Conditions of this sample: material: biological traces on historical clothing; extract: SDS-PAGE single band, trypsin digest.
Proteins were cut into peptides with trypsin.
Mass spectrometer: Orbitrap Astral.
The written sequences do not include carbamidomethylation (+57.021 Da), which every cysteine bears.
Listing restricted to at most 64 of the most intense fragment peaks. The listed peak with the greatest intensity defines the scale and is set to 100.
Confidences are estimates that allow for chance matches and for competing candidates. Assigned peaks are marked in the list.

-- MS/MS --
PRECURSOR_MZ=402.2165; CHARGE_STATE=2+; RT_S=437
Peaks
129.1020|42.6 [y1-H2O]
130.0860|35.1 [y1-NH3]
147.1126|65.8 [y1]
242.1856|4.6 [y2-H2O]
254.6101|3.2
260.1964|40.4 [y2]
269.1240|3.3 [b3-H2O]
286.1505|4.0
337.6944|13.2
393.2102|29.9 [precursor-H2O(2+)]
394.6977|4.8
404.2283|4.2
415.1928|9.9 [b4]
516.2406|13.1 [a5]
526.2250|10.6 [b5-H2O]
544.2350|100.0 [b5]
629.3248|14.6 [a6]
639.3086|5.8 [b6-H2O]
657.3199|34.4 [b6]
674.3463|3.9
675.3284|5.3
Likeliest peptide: QSAQELK
Reliability: uncertain
Other contenders: NGKDEIK - outside chance; KDN[Deamidated]GAGLK - outside chance
The fragments do not clearly separate these candidates.